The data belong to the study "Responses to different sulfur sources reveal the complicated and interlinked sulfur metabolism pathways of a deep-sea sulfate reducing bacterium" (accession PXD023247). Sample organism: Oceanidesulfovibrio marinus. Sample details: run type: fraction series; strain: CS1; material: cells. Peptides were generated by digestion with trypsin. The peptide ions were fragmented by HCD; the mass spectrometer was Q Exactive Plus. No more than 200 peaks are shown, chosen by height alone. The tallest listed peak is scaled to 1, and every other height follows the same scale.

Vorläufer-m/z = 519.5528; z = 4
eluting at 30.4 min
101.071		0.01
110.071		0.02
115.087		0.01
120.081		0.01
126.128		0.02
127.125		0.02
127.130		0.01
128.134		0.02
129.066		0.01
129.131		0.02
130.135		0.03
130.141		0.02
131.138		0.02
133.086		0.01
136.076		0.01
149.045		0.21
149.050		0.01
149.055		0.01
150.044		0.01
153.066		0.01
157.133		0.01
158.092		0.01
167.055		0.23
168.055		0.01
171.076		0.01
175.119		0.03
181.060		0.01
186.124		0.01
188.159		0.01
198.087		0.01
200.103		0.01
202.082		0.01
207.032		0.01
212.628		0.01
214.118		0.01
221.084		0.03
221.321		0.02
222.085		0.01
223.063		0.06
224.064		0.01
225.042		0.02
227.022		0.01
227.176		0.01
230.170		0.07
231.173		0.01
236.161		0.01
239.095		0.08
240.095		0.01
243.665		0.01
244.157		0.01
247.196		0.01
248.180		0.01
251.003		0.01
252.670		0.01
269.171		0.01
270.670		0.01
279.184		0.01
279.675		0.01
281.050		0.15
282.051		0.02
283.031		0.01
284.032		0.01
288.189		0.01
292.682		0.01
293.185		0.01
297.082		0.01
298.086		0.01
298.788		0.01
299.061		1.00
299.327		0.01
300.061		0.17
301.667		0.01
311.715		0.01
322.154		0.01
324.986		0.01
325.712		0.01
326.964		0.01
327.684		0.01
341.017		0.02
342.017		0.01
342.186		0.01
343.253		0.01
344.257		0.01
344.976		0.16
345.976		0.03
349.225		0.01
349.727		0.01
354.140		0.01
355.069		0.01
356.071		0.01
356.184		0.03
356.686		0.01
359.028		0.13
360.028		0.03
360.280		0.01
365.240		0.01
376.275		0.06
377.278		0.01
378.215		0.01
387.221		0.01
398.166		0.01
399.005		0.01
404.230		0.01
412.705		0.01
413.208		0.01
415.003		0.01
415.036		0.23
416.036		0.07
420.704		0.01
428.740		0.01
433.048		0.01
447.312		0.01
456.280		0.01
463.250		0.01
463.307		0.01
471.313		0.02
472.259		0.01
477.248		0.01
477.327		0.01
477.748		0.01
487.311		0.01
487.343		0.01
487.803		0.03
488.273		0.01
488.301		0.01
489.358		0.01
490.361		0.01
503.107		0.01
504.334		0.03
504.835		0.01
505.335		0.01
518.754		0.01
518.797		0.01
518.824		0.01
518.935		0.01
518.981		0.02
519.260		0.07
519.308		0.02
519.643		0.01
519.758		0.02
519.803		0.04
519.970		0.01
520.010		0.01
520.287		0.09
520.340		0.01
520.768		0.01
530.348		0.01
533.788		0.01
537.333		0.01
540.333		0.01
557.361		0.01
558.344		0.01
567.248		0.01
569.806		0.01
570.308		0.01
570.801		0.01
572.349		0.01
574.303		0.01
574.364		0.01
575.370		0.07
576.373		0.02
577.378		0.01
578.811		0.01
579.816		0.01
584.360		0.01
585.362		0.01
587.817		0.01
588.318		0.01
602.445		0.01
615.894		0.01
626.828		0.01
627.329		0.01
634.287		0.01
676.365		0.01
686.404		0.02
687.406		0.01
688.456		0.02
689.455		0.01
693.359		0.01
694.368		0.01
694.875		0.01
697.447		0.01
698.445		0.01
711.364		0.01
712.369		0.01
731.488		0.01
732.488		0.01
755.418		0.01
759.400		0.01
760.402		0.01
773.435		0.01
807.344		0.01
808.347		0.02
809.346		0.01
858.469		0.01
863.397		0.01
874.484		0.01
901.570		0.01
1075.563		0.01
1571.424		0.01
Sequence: [+229.1629]-IQSQSTSNVNVIAQK[+229.1629] - good
Modifications: a TMT 6/10/11-plex tag on the N-terminus and a TMT 6/10/11-plex tag on K15
Molecular formula: C83[13C]8H157N23[15N]2O29
Precursor error: +1.6 ppm
Explained intensity: 13%
Cleavages seen: 12 of 14
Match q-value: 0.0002
Neutral mass: 2074.182 Da
Annotated peaks: 101.071 [imm Q], 126.128 [tag reporter], 127.125 [tag reporter], 127.130 [tag reporter], 128.134 [tag reporter], 129.131 [tag reporter], 130.135 [tag reporter], 130.141 [tag reporter], 131.138 [tag reporter], 230.170 [intact tag], 231.173 [intact tag iso1], 244.157 [y2-NH3++], 252.670 [y2++], 279.675 [y3-NH3++], 288.189 [y3++], 343.253 [b1], 344.257 [b1 iso1], 376.275 [y1], 377.278 [y1 iso1], 471.313 [b2], 487.311 [y2-NH3], 504.334 [y2], 505.335 [y2 iso1], 530.348 [a3], 540.333 [b3-H2O], 557.361 [y3-H2O], 558.344 [b3], 575.370 [y3], 576.373 [y3 iso1], 577.378 [y3 iso2], 686.404 [b4], 687.406 [b4 iso1], 688.456 [y4], 689.455 [y4 iso1], 755.418 [b5-H2O], 773.435 [b5], 874.484 [b6], 901.570 [y6], 1075.563 [b8]
Probable co-eluting peptide: [+229.1629]-TNEHIELLK[+229.1629], 3+, precursor 518.98. Ions: 489.358 [y2], 574.303 [b3], 602.445 [y3], 711.364 [b4], 731.488 [y4]